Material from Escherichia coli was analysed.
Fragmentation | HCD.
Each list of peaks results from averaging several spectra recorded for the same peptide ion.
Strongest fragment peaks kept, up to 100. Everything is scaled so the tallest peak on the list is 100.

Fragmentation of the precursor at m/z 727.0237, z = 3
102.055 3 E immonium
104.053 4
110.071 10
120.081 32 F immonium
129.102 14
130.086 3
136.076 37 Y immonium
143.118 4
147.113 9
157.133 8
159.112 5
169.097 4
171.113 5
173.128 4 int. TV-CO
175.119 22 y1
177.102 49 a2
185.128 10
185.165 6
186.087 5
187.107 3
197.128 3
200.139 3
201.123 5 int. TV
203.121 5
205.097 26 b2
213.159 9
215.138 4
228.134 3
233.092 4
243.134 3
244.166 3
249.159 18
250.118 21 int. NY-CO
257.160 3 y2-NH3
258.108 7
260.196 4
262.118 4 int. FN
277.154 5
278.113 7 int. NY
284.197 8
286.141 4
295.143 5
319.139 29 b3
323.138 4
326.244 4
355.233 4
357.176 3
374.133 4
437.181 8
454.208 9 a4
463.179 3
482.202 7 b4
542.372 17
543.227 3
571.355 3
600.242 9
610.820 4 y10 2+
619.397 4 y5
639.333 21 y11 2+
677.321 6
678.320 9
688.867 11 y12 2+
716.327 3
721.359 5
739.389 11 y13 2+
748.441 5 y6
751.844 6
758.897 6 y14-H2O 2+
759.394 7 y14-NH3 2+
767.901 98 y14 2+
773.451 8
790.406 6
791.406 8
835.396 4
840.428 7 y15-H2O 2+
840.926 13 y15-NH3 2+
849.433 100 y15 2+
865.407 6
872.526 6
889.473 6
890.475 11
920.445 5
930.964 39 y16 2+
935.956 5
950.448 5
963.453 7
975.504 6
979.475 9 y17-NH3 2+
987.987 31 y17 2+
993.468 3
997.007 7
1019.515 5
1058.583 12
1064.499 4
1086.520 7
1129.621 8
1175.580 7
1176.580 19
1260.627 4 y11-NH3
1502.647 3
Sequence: GFNYYGTVGSNRDEFVVVR (prob. 0.99)
Modifications: none
Bonds covered: 11 of 18
From protein: Respiratory nitrate reductase 1 alpha chain (narG, P09152)
Species: Escherichia coli
Order not fixed by the main ion series: G1-F2, S10-D13, F15-V18